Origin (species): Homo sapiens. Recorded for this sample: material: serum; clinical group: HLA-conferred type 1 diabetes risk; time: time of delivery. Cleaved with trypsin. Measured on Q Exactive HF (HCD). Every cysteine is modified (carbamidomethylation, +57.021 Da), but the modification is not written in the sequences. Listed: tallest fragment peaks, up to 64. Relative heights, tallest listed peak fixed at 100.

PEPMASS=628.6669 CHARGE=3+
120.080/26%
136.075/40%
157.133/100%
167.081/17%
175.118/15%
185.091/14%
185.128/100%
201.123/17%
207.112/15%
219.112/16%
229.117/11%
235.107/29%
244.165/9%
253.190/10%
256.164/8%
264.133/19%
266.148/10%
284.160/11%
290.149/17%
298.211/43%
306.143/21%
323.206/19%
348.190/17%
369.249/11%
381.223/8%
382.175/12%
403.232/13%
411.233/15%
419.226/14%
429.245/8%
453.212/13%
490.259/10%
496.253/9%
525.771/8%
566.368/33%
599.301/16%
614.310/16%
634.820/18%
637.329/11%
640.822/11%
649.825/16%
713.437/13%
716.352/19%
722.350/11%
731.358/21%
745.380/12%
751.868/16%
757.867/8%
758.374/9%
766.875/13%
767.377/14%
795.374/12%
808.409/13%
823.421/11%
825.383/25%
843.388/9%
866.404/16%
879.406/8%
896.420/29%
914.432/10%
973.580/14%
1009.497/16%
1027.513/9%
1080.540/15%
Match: ALLAYAFALAGNQDK(+162.05)R, 0.30 / something else, 0.70
Annotated peaks: imm F (120.08), imm Y (136.08), a2 (157.13), y1 (175.12), b2 (185.13), int ALA (256.16), int AFA (290.15), b3 (298.21), int AYA (306.14), int LAY (348.19), b4 (369.25), int YAF (382.18), int AFAL (403.23), int LAYA (419.23), int AYAF (453.21), y12++ (758.37), y6 (879.41)